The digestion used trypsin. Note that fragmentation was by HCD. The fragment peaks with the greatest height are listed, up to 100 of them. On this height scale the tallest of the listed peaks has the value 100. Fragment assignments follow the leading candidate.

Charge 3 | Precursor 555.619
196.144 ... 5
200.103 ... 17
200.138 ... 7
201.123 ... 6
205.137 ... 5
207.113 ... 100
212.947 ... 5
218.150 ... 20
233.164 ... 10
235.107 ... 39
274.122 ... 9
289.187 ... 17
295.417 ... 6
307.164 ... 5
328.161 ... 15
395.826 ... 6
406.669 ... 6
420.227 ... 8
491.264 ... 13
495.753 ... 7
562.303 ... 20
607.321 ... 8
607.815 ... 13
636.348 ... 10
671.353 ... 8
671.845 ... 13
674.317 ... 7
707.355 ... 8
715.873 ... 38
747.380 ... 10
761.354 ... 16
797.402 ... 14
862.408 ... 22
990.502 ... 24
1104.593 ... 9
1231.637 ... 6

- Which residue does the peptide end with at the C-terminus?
  It is lysine (K).

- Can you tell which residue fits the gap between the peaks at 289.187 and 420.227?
  The distance between the peaks is 131.040, which fits the residue mass of methionine (M), 131.040.

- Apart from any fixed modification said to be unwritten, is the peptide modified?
  None.

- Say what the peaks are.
    218.150 y2
  289.187 y3
  420.227 y4
  491.264 y5
  562.303 y6
  747.380 y8
  862.408 y9
  990.502 y10
  495.753 y10++
  1231.637 y12
  715.873 y14++
  797.402 y15++
  235.107 b2
  200.138 y2-H2O
  201.123 y2-NH3
  607.321 y12-H2O++
  607.815 y12-NH3++
  671.353 y13-H2O++
  671.845 y13-NH3++
  707.355 y14-NH3++
  207.113 a2
  200.103 int(AQ)
  274.122 int(AAM)
  328.161 int(AQQ)

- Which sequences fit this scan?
  AYAQQIKDNAAAMAAK
P(correct): 0.99

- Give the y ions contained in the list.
  y2, y3, y4, y5, y6, y8, y9, y10, y12, y14 and y15.

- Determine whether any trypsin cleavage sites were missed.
  After K7; 1 in total.